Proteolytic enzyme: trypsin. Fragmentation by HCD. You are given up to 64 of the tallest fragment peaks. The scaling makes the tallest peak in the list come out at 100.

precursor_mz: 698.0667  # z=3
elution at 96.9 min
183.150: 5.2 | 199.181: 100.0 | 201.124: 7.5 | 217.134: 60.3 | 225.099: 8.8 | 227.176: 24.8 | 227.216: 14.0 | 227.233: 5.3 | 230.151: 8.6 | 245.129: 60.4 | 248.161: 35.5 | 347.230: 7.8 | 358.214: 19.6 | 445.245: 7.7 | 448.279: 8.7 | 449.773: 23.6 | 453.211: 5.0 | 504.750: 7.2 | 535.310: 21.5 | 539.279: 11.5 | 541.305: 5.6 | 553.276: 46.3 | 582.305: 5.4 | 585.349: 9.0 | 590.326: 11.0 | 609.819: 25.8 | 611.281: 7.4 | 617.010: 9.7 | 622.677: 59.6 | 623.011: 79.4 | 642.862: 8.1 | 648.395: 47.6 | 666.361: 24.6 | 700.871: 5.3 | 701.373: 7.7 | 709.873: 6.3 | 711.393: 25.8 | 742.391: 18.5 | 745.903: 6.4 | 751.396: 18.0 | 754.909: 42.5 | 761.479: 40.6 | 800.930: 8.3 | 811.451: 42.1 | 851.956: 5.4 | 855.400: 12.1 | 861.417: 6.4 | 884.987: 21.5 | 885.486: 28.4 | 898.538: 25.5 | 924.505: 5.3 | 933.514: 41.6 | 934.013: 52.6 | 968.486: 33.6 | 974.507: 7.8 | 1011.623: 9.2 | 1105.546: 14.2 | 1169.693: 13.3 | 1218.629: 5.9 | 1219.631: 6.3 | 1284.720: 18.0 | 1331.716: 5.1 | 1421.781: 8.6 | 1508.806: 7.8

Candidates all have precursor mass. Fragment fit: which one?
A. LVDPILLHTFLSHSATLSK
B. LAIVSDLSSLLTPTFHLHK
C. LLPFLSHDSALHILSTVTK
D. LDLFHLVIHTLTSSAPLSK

C, which is LLPFLSHDSALHILSTVTK. Matched b and y fragment ions: 2 for A, 0 for B, 23 for C and 1 for D.

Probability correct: 99%
Annotation:
199.181 a2
623.011 y17^3 iso1
245.129 int PF
217.134 int PF-CO
622.677 y17^3
934.013 y17^2 iso1
648.395 y6
754.909 y14^2
811.451 y15^2
933.514 y17^2
761.479 y7
248.161 y2
885.486 y16^2 iso1
711.393 y13^2
898.538 y8
227.176 b2
666.361 b12^2
449.773 y8^2
535.310 y5
884.987 y16^2
358.214 int LPF
1284.720 y12
1169.693 y11
590.326 y16^3
1011.623 y9
585.349 y11^2
225.099 int SH
448.279 y4
1421.781 y13
230.151 y2-H2O
642.862 y12^2
1508.806 y14
347.230 y3
445.245 int PFLS
201.124 int LS
745.903 y14-H2O^2
582.305 int PFLSH
924.505 y17-H2O^2
1331.716 b12
453.211 int LSHD